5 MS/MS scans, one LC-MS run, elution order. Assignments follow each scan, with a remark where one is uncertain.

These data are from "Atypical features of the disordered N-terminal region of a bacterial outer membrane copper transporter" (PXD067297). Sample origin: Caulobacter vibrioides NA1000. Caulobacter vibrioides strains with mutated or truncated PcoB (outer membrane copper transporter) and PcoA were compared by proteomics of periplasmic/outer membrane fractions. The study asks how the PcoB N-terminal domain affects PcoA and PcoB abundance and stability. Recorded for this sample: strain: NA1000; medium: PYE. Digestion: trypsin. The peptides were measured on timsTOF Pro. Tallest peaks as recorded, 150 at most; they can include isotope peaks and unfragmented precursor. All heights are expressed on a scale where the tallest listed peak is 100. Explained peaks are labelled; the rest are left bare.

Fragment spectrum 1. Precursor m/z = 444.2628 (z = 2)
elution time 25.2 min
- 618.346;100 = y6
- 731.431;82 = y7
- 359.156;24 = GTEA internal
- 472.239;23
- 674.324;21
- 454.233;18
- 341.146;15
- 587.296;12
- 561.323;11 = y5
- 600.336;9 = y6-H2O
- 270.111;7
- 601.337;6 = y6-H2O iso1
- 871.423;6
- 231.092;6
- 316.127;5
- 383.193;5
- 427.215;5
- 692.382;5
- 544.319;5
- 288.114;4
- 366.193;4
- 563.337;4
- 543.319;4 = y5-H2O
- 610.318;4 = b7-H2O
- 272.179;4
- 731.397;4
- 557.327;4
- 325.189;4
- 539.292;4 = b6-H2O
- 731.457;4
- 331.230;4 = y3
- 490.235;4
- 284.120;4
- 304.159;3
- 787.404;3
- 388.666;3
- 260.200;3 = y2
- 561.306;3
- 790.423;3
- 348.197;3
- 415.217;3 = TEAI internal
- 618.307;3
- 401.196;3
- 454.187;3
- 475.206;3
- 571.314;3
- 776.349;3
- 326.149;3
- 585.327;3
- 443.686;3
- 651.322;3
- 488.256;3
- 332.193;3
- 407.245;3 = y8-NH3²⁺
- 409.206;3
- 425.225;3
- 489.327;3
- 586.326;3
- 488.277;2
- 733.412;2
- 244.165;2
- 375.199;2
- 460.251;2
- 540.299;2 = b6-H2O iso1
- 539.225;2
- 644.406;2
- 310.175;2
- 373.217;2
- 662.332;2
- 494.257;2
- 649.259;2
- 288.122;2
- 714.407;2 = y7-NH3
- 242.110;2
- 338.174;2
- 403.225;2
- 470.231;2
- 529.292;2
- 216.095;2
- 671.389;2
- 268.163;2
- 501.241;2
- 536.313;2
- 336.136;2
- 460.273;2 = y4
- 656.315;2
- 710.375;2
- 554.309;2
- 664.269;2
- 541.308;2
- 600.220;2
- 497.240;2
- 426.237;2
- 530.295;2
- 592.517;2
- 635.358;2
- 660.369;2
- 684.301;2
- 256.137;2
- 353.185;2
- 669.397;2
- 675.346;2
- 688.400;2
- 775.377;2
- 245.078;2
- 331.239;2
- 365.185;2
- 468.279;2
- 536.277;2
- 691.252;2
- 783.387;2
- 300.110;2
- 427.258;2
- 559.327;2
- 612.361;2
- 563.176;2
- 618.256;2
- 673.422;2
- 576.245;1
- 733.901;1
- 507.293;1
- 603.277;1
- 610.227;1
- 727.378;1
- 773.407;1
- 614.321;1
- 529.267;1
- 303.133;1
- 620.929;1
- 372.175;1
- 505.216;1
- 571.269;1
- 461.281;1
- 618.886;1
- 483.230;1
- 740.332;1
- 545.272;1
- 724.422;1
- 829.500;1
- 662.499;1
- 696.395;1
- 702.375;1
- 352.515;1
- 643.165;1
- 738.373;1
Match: GVLGTEAIK
Reliability: near certain, 99%
PTMs: none; Molecular formula: C39H70N10O13; Error: -1.5 ppm; Matched intensity: 41%; Cleavages seen: 6 of 8; Species: Caulobacter vibrioides

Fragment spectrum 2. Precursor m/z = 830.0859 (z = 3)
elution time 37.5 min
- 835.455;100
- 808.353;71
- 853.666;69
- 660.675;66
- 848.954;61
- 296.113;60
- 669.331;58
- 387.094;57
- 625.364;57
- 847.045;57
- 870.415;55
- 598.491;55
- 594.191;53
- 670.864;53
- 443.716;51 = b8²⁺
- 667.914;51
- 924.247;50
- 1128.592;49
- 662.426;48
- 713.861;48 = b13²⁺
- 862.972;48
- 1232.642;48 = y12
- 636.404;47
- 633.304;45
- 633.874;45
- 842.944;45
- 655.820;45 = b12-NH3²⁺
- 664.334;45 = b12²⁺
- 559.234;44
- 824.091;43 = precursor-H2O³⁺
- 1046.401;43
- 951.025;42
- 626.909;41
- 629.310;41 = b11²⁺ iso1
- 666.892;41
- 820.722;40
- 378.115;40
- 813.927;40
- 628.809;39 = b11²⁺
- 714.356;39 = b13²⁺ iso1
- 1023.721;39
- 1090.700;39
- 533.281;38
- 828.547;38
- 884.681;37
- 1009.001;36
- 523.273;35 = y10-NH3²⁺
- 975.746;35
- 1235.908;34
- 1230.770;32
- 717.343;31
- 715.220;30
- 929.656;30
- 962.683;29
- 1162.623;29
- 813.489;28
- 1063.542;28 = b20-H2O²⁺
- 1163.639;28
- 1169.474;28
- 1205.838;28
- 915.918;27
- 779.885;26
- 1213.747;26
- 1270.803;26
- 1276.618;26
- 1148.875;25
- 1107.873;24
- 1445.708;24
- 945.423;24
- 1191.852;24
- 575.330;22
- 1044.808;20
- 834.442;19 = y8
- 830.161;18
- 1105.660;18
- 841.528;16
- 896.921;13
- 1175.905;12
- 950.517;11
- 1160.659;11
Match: TKKDPDSNIEQAVDLGFVGEPTK
Reliability: toss-up, 60%
Runners-up: other, toss-up, 40%

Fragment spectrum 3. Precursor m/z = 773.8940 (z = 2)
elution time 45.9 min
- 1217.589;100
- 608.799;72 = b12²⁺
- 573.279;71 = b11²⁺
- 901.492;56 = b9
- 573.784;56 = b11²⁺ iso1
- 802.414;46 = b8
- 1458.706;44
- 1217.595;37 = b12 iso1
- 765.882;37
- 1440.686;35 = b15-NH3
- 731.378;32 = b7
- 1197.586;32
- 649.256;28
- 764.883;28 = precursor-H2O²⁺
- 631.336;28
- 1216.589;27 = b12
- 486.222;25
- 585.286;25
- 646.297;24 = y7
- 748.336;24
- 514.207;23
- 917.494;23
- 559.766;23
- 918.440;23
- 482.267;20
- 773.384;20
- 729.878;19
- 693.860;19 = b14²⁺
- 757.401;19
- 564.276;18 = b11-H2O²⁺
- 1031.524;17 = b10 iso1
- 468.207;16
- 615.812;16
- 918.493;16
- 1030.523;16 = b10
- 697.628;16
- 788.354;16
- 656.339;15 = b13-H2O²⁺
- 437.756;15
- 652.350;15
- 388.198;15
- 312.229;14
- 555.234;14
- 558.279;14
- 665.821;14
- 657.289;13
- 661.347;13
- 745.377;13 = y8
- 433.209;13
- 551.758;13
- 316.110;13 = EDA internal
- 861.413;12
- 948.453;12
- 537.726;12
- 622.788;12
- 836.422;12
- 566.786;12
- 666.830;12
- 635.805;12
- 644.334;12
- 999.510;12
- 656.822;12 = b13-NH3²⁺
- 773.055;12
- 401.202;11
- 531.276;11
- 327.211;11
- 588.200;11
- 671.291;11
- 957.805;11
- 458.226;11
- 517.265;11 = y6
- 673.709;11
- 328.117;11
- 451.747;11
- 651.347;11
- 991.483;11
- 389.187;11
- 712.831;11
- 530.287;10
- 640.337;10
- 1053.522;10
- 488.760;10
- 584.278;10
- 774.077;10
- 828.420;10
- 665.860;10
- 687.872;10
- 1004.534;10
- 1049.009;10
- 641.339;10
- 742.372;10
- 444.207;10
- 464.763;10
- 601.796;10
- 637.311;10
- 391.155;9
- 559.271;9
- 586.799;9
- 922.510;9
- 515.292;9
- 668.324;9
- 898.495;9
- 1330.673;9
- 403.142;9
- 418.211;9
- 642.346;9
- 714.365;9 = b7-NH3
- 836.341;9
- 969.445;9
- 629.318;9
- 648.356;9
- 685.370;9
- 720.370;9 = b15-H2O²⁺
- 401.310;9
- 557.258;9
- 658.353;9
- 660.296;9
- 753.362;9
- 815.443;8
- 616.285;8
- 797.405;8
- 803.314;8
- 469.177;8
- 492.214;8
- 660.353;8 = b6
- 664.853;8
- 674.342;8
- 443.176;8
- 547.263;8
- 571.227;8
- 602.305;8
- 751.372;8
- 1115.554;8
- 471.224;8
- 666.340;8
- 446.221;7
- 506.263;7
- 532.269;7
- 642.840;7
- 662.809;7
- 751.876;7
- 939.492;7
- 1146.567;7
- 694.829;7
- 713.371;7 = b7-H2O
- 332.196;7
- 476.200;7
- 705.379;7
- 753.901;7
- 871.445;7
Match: LRADGFAAVEDAIGAA
Reliability: very likely, 90%
PTMs: none; Molecular formula: C67H107N19O23; Error: -3.4 ppm; Matched intensity: 29%; Cleavages seen: 8 of 15; Species: Caulobacter vibrioides

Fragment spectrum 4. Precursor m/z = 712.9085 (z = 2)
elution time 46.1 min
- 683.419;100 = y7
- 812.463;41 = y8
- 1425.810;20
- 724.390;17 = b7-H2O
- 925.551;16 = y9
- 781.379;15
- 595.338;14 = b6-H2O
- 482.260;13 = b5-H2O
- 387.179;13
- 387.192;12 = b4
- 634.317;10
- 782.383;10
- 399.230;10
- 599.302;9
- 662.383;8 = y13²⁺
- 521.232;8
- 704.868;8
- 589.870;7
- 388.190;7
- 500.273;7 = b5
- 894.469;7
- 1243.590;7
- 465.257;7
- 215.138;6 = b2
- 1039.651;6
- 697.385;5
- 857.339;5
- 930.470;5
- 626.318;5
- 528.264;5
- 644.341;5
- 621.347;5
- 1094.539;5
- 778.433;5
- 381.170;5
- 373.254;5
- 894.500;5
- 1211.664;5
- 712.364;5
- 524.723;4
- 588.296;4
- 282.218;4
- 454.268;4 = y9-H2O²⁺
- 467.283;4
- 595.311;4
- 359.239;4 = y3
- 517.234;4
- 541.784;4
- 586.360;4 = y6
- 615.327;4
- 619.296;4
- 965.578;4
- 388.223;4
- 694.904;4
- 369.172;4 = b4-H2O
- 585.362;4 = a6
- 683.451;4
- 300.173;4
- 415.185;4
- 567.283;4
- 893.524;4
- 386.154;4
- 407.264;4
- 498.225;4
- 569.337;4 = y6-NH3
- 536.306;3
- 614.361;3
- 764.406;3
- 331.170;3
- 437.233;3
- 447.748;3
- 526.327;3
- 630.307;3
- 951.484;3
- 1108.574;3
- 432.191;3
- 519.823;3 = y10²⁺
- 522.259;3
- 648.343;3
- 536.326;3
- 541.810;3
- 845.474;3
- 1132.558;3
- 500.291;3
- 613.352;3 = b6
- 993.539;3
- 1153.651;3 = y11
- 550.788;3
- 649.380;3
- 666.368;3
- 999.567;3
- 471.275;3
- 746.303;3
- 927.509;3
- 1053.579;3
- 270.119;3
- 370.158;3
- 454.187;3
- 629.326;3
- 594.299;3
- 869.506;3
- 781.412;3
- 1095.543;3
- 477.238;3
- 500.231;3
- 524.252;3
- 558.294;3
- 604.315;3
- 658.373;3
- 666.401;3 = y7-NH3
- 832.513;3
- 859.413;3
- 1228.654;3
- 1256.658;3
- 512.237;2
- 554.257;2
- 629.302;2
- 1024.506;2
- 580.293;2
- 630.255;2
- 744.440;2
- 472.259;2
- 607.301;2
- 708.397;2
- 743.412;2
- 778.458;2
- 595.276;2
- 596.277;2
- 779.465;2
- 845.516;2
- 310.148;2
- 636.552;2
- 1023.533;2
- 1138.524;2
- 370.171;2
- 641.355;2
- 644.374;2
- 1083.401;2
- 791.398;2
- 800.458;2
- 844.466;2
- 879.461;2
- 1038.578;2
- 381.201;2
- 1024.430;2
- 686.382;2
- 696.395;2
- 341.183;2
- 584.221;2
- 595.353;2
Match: TIGDLLEPGAVALR
Reliability: near certain, 99%
PTMs: none; Molecular formula: C63H109N17O20; Error: -0.7 ppm; Matched intensity: 35%; Cleavages seen: 9 of 13; Species: Caulobacter vibrioides

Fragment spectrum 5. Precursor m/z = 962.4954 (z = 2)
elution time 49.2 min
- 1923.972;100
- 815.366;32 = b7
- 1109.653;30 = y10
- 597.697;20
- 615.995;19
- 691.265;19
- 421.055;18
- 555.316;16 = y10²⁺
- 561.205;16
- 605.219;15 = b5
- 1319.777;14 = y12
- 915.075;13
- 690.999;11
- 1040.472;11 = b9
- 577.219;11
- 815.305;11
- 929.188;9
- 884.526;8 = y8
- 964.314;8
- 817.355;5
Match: LDC(cam)DTPLPQPLDALTVR
Reliability: toss-up, 60%
Runners-up: other, toss-up, 40%